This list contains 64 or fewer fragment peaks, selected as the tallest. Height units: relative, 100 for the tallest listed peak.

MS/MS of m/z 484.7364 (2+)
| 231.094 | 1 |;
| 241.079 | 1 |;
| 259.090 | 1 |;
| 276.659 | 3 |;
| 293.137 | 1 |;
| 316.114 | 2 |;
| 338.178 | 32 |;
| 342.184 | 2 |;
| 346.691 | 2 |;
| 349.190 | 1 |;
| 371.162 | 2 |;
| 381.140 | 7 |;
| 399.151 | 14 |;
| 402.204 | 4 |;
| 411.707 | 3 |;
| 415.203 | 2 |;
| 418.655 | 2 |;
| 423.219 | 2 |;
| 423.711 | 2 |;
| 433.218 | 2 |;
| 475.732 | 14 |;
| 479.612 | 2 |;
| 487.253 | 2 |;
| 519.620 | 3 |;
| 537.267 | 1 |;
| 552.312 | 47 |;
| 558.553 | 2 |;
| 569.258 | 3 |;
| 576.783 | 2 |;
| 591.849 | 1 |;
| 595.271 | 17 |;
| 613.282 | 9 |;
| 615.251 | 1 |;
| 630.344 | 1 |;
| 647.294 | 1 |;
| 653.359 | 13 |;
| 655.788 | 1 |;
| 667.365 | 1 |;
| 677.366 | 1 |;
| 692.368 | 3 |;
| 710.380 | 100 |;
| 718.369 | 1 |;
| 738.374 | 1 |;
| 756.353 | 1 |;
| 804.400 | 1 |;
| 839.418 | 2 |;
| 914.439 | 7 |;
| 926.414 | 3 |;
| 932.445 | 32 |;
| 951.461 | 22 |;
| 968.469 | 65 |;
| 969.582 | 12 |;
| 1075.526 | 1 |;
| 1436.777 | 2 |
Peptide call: EEGTK[hydroxyisobutyryl]YR, 90%
Modifications: hydroxyisobutyrylation on K5
Monoisotopic mass: 967.4611 Da
Error: -2.9 ppm
Explained intensity: 67%
Backbone bonds with an ion: 5 of 6
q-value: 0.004
Protein match: Solute carrier family 25 member 36 (Slc25a36, Q922G0)
Species: Mus musculus
Residues the ladder does not order: Y6-R7
Fragment ions: 231.094 a2, 241.079 b2-H2O, 259.090 b2, 316.114 b3, 338.178 y2, 346.691 y5-H2O^2, 399.151 b4-H2O, 411.707 y6-NH3^2, 475.732 parent-H2O^2, 552.312 y3, 613.282 b5-H2O, 653.359 y4, 692.368 y5-H2O, 710.380 y5, 839.418 y6, 968.469 parent

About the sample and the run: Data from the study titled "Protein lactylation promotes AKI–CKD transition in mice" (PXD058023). Sample organism: Mus musculus. Conditions of this sample: material: kidney. Proteolysis was carried out with trypsin. The mass spectrometer was timsTOF Pro. Peaks come from MaxQuant's processed lists, in which most multiply charged fragments are given as 1+.